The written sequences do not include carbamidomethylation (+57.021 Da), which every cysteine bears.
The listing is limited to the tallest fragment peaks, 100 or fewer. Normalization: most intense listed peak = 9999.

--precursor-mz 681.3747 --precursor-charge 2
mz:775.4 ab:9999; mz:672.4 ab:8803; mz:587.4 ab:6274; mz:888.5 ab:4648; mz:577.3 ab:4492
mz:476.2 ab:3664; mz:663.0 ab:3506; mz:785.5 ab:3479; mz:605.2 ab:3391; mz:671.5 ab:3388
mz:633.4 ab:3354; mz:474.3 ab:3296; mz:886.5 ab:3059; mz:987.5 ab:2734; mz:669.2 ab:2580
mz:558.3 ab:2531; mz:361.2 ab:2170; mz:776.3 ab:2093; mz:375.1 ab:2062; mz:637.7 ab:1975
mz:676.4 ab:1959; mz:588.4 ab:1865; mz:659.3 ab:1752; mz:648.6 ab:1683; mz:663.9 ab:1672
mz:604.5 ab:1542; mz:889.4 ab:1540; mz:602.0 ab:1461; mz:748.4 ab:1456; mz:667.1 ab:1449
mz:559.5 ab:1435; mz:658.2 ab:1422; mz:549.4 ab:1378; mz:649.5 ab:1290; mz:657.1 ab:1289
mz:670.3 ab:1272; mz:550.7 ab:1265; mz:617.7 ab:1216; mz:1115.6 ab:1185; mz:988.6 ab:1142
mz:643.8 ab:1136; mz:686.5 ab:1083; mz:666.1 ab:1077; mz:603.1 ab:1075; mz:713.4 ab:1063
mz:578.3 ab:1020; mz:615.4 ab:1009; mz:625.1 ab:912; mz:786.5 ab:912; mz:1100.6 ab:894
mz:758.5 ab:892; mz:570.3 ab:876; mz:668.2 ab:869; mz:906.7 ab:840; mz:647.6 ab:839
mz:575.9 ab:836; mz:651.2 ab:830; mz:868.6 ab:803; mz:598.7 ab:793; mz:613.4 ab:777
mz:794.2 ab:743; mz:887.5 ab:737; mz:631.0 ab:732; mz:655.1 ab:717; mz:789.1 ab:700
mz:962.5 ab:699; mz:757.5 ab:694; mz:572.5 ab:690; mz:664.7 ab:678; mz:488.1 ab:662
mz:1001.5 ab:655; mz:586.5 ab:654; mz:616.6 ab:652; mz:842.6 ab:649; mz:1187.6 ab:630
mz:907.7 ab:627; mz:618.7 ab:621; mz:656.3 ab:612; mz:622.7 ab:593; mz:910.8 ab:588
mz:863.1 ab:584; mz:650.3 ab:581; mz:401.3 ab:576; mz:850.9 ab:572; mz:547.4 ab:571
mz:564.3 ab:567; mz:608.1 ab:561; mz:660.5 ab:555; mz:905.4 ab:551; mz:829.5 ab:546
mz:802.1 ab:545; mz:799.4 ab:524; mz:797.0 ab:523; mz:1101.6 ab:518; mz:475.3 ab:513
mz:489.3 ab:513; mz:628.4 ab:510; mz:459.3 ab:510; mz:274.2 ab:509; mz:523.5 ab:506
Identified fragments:
- y3, 361.2
- b3, 375.1
- b4, 474.3
- b4 isotope, 475.3
- y4, 476.2
- y10 2+, 558.3
- b5-NH3, 570.3
- y5, 577.3
- y5 isotope, 578.3
- b5, 587.4
- b5 isotope, 588.4
- y6-NH3, 659.3
- y6-NH3 isotope, 660.5
- precursor-H2O 2+, 672.4
- y6, 676.4
- b6, 686.5
- y7, 775.4
- y7 isotope, 776.3
- b7, 785.5
- b7 isotope, 786.5
- b8-H2O, 868.6
- b8, 886.5
- b8 isotope, 887.5
- y8, 888.5
- y8 isotope, 889.4
- y9, 987.5
- y9 isotope, 988.6
- b9, 1001.5
- y10, 1115.6
- b11, 1187.6
Proposed peptide: FVQVIVVTDGER [confident, 99%]
PTMs: none
Formula: C61H100N16O19
Monoisotopic mass: 1360.7351 Da
Precursor mass error: -0.2 ppm
Explained intensity: 51%
Bonds covered: 9 of 11
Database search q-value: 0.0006
Residues whose order the peaks leave open: F1-V2, G10-E11

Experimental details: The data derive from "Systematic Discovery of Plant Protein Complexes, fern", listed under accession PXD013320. The sample was obtained from Ceratopteris richardii. The sample was digested using trypsin. What were the spectra measured on? Orbitrap Fusion. Fragment tolerance: 0.5 m/z.